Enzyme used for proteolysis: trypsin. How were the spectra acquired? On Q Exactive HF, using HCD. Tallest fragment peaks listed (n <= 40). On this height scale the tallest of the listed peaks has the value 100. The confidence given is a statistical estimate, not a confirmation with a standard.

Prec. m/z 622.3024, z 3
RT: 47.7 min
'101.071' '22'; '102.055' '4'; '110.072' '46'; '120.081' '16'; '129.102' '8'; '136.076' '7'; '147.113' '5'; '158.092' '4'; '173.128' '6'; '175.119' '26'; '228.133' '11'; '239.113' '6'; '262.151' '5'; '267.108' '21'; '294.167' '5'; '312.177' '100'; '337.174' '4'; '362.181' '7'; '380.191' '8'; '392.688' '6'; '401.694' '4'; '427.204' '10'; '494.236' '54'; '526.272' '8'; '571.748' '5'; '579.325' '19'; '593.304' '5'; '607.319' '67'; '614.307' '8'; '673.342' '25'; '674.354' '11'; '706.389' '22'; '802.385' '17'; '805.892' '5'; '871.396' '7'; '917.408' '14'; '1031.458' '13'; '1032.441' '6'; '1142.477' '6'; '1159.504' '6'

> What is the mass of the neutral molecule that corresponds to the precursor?
Take the m/z, subtract 1.00728, multiply what remains by 3, and you get 1863.885 Da.

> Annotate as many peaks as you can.
y2 at 312.177, b5 at 607.319, b4 at 494.236, imm H at 110.072, y1 at 175.119, y5 at 673.342, b6 at 706.389, imm Q at 101.071, b2 at 267.108, a5 at 579.325, y6 at 802.385, imm F at 120.081, y7 at 917.408, y8 at 1031.458, internal LN at 228.133, y3 at 427.204, y4 at 526.272, b3 at 380.191, b3-H2O at 362.181, y9-NH3 at 1142.477, a2 at 239.113, y6-H2O(2+) at 392.688, y9 at 1159.504, y9-NH3(2+) at 571.748, y2-H2O at 294.167, y5(2+) at 337.174, imm E at 102.055, y6(2+) at 401.694, y1-NH3 at 158.092

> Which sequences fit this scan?
* HELNIVQNN(deam)EFVDHR (99%)

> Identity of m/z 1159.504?
The ion observed at m/z 1159.504 is y9. It represents the last 9 residues (QNNEFVDHR), charge 1+.